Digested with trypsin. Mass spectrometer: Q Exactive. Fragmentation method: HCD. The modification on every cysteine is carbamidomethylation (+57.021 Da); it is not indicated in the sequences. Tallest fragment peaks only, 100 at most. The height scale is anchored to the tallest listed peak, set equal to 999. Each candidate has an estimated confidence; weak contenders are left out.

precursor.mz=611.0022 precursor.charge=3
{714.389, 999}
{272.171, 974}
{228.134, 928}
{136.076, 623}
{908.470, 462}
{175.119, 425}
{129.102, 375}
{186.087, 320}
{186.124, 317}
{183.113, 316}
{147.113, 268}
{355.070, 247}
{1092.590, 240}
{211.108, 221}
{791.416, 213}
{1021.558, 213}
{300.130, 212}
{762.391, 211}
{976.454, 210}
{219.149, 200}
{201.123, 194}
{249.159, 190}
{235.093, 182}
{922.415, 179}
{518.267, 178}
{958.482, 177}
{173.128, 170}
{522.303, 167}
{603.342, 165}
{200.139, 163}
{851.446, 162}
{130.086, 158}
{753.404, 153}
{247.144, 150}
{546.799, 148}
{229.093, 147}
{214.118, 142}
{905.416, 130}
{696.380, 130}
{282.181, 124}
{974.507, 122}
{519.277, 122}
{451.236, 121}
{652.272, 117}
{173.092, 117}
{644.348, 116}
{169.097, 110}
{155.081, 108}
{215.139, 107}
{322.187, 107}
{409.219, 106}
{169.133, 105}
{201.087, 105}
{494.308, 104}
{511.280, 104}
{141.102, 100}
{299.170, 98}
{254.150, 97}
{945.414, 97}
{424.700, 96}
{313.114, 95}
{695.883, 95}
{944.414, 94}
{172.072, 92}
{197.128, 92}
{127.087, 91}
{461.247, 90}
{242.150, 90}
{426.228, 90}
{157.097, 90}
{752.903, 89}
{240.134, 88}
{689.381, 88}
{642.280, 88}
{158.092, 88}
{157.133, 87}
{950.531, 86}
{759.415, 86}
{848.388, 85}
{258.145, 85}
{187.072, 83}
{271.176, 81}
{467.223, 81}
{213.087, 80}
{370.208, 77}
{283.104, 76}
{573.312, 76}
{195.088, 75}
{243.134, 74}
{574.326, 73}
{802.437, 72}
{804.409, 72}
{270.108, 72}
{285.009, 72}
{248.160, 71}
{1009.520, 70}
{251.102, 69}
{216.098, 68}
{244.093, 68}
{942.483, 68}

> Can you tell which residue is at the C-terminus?
Arginine, i.e. R.

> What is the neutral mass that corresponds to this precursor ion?
From (m/z − 1.00728) × 3 we get 1829.985 Da.

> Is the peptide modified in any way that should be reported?
No, none to report.

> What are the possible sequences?
LNVNGGAIALGHPVGASGAR, very strong

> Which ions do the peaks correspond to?
y1-NH3 at 158.092; y1 at 175.119; int(GGA) at 186.087; a2 at 200.139; b2-NH3 at 211.108; int(GAS) at 216.098; b2 at 228.134; int(NGG) at 229.093; int(GAI) at 242.150; int(PVG) at 254.150; int(GGAI) at 299.170; int(NGGA) at 300.130; y9²⁺ at 426.228; y5 at 461.247; y11²⁺ at 511.280; y6 at 518.267; y12²⁺ at 546.799; y19³⁺ at 573.312; y13²⁺ at 603.342; y16²⁺ at 695.883; y8-H2O at 696.380; y8 at 714.389; y17²⁺ at 752.903; y17²⁺ M+1 at 753.404; y18²⁺ at 802.437; y9 at 851.446; y10 at 908.470; y11 at 1021.558; y12 at 1092.590